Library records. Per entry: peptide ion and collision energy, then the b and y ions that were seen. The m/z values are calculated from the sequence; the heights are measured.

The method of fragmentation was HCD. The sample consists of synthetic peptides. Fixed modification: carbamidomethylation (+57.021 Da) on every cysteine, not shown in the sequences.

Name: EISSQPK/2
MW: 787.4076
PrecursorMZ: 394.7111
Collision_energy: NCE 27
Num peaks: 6
147.113 42 y1
244.166 407 y2
273.648 97 y5^2
372.224 41 y3
459.256 153 y4
546.288 999 y5

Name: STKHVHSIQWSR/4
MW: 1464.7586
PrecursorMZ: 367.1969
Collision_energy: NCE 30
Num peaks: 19
159.095 489 b3^2
175.119 405 y1
189.087 133 b2
224.619 12 y3^2
230.794 11 b6^3
259.805 15 b7^3
262.151 999 y2
338.182 15 y8^3
345.190 13 y5^2
345.688 256 b6^2
389.204 468 b7^2
445.746 134 b8^2
448.230 881 y3
509.775 21 b9^2
553.309 86 b5
576.289 139 y4
690.368 74 b6
777.400 51 b7
890.484 13 b8

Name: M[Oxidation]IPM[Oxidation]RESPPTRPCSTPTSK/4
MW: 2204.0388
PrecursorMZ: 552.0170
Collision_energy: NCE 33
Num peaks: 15
147.113 178 y1
234.145 88 y2
261.127 103 b2
432.245 50 y4
439.199 41 b7^2
439.208 41 y8^2
567.618 33 y15^3
616.309 81 y11^2
648.980 999 y17^3
664.826 125 b11^2
664.835 125 y12^2
708.351 33 y13^2
772.872 31 y14^2
877.391 51 b7
877.408 51 y8

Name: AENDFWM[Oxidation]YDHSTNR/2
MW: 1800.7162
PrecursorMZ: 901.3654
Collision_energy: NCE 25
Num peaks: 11
430.157 393 b4
477.242 603 y4
577.225 291 b5
614.300 538 y5
686.791 668 y10^2
729.327 401 y6
801.326 594 y12^2
892.391 999 y7
1039.426 620 y8
1225.505 496 y9
1487.601 369 y11

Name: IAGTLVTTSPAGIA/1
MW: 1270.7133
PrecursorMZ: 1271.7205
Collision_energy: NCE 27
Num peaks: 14
343.198 278 b4
428.250 999 y5
456.282 220 b5
515.282 370 y6
555.350 404 b6
616.330 131 y7
656.398 158 b7
717.378 291 y8
757.445 109 b8
816.446 95 y9
844.477 184 b9
1012.567 86 b11
1069.589 157 b12
1182.673 161 b13

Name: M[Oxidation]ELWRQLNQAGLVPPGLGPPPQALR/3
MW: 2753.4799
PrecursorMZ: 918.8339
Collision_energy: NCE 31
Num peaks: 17
175.119 80 y1
277.085 31 b2
389.732 21 y7^2
390.169 28 b3
551.822 96 y11^2
600.348 999 y12^2
608.301 89 b9^2
643.819 49 b10^2
672.330 139 b11^2
728.872 28 b12^2
778.457 82 y7
835.478 107 y8
973.492 40 b7
1102.637 82 y11
1199.690 453 y12
1286.631 25 b10
1555.805 125 b13

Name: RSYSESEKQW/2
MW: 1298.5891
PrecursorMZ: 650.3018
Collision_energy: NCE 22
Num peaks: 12
205.097 27 y1
244.140 8 b2
333.156 292 y2
407.204 16 b3
461.251 77 y3
494.236 10 b4
548.257 999 b9^2
623.278 76 b5
677.325 40 y5
710.310 37 b6
839.353 161 b7
967.448 615 b8